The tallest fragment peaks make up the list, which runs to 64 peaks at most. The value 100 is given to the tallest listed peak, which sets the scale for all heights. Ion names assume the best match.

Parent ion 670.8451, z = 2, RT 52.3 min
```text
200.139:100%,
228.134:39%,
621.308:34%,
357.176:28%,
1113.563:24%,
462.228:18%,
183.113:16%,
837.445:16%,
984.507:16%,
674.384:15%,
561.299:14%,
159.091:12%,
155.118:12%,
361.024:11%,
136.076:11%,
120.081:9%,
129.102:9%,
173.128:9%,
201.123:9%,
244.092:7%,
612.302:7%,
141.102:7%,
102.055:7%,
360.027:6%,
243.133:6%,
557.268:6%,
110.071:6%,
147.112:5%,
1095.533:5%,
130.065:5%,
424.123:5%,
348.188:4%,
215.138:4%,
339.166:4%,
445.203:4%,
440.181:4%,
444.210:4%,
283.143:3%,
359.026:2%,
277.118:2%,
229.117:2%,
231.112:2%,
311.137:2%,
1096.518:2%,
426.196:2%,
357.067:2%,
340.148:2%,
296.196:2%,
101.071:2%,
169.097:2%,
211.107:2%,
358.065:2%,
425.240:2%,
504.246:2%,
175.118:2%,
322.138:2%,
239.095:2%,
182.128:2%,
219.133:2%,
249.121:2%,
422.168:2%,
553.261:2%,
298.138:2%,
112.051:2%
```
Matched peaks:
| m/z | ion |
|---|---|
| 147.112 | y1 |
| 348.188 | y3 |
| 462.228 | y4 |
| 561.299 | y5 |
| 674.384 | y6 |
| 837.445 | y7 |
| 984.507 | y8 |
| 1113.563 | y9 |
| 228.134 | b2 |
| 357.176 | b3 |
| 504.246 | b4 |
| 129.102 | y1-H2O |
| 445.203 | y4-NH3 |
| 1095.533 | y9-H2O |
| 1096.518 | y9-NH3 |
| 211.107 | b2-NH3 |
| 339.166 | b3-H2O |
| 340.148 | b3-NH3 |
| 200.139 | a2 |
| 215.138 | IE-CO internal |
| 243.133 | IE internal |
| 249.121 | EF-CO internal |
| 277.118 | EF internal |
| 283.143 | FY-CO internal |
| 311.137 | FY internal |
| 422.168 | EFY-H2O internal |
| 440.181 | EFY internal |
| 553.261 | IEFY internal |
| 102.055 | imm E |
| 120.081 | imm F |
| 136.076 | imm Y |
Suggested sequence: NIEFYLVNNSK - near certain, 99%
Modified residues: none | Formula: C61H93N15O19 | Matched intensity: 66% | Cleavages seen: 8 of 10 | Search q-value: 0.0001 | Source protein: Protein PAM1 (PAM1, P37304) | Position in protein: 28-38 | Protein's organism: Saccharomyces cerevisiae | Stretches of unproven order: N1-I2, N9-S10

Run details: organism=Saccharomyces cerevisiae. The study tests whether N-terminal acetyltransferases NatA, NatB and NatC bind translating ribosomes that make specific sets of proteins, especially mitochondrial precursors for NatC. Protein A-tagged catalytic subunits (Ard1p, Nat3p, Mak3p) were immunoprecipitated by selective translating ribosome affinity purification, with an untagged strain as control. Co-purified proteins were identified by label-free LC-MS/MS in two independent experiments. Digest: trypsin. Fragment spectra were generated by HCD and measured on Q Exactive.